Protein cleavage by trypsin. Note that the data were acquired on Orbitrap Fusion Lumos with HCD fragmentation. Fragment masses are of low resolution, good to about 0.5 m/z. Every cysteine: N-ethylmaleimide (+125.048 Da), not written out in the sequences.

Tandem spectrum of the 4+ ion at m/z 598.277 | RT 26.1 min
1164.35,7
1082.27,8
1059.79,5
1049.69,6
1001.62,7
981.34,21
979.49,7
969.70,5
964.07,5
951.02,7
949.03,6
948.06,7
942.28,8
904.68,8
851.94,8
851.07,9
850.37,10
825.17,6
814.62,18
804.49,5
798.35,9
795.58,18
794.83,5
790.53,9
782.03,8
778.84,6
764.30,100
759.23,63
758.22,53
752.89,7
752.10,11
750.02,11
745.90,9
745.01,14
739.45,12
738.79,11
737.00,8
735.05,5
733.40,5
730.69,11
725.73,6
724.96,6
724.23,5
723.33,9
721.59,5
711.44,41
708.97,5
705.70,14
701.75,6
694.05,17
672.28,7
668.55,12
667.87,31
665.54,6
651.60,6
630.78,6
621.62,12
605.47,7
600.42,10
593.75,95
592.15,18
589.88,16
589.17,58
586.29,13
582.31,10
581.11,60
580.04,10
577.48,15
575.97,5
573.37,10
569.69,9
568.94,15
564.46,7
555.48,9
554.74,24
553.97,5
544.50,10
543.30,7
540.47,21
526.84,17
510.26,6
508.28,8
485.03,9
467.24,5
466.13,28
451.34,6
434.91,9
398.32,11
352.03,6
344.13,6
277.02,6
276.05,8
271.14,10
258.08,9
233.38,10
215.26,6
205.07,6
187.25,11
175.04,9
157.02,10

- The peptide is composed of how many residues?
  The peptide has 22 residues.

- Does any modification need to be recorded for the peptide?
  Yes (oxidation on M15).

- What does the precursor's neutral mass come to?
  Evaluating 4 × (m/z − 1.00728) gives 2389.079 Da.

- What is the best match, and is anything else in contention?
  VGTMTTVHGYTGDQM(ox)TLDGPHR
How sure: very strong, 99%
Next best: none found

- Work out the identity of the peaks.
  m/z 157.02: b2 or y1-H2O
m/z 175.04: y1
m/z 205.07: y3²⁺
m/z 258.08: b3
m/z 398.32: y7²⁺
m/z 466.13: y4
m/z 467.24: y4 isotope
m/z 581.11: y5
m/z 593.75: parent-H2O⁴⁺
m/z 621.62: y11²⁺
m/z 667.87: y18³⁺
m/z 694.05: y6
m/z 711.44: y19³⁺
m/z 724.96: b14²⁺
m/z 764.30: y21³⁺
m/z 798.35: b15²⁺
m/z 851.07: y15²⁺
m/z 942.28: y8
m/z 951.02: y17²⁺
m/z 1001.62: y18²⁺

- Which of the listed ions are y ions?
  y1, y3, y4, y5, y6, y7, y8, y11, y15, y17, y18, y19 and y21.

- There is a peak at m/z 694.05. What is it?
  The peak at m/z 694.05 is assigned to y6, which represents the last 6 residues (LDGPHR), charge 1+.